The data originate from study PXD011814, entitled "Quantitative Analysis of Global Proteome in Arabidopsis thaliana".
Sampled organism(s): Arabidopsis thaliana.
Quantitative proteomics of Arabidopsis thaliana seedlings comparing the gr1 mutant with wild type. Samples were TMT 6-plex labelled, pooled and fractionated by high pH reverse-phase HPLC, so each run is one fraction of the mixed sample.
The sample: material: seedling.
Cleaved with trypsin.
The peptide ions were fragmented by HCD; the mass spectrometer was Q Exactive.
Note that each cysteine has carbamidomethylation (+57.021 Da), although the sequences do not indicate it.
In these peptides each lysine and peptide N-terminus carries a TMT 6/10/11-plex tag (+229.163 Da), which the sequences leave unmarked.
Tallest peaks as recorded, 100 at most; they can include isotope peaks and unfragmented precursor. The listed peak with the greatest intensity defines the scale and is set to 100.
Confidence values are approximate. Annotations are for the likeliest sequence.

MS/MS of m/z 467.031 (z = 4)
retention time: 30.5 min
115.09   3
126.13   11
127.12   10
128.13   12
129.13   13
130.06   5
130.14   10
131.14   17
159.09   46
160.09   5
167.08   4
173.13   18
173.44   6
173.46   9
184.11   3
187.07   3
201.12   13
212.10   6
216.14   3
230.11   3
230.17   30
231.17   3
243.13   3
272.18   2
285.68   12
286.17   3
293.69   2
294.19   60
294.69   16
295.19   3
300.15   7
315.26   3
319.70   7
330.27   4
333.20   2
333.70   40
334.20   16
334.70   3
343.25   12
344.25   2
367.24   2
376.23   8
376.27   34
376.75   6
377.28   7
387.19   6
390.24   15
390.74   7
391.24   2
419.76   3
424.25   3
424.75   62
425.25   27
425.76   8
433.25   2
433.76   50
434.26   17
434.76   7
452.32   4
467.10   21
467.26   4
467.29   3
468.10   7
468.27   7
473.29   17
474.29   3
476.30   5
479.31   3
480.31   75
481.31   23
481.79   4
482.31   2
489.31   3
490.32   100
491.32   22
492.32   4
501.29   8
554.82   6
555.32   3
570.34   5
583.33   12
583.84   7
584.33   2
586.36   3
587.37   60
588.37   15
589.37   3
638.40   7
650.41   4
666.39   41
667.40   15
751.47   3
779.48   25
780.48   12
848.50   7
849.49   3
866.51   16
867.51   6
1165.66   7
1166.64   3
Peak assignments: y1 +K at 376.27, y2 +N at 490.32, y3 +P at 587.37, y3^2 at 294.19, b1 +I at 343.25, b2 +H at 480.31, b3 +W at 666.39, b3^2 at 333.70, b4 +I at 779.48, b4^2 at 390.24, b5 +S at 866.51, b5^2 at 433.76, b7^2 +LE at 554.82, b8 +G at 1165.66, b8^2 at 583.33, y2-17 at 473.29, y3-17 at 570.34, y3-17^2 at 285.68, b5-18 at 848.50, b5-18^2 at 424.75, a1 at 315.26, a2 at 452.32, a3 at 638.40, int(IS-28) at 173.13, int(PN-28) at 184.11, int(EG) at 187.07, int(IS) at 201.12, int(PN) at 212.10, int(LE) at 243.13, int(LEG) at 300.15, int(SLEG) at 387.19, imm. W at 159.09, tag ion at 230.17, reporter ion at 126.13, reporter ion at 127.12, reporter ion at 128.13, reporter ion at 129.13, reporter ion at 130.14, reporter ion at 131.14, imm. W M+1 at 160.09, tag ion M+1 at 231.17, y3-17^2 M+1 at 286.17, y3^2 M+1 at 294.69, y3^2 M+2 at 295.19, b3^2 M+1 at 334.20, b3^2 M+2 at 334.70, b1 M+1 at 344.25, b4^2 M+1 at 390.74, b4^2 M+2 at 391.24, b5-18^2 M+1 at 425.25, b5-18^2 M+2 at 425.76, b5^2 M+1 at 434.26, b5^2 M+2 at 434.76, y2 M+1 at 491.32, b7^2 M+1 at 555.32, b8^2 M+1 at 583.84, y3 M+1 at 588.37, b3 M+1 at 667.40, b4 M+1 at 780.48, b5 M+1 at 867.51
Peptide call: IHWISLEGLPNK
ID confidence: 99%
Modified residues: only the fixed ones; Chemical formula: C82[13C]8H143N19[15N]2O21; Explained intensity: 84%; Bond coverage: 10 of 11; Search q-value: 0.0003; Measured neutral mass: 1864.095 Da; Order not fixed by the main ion series: L6-E7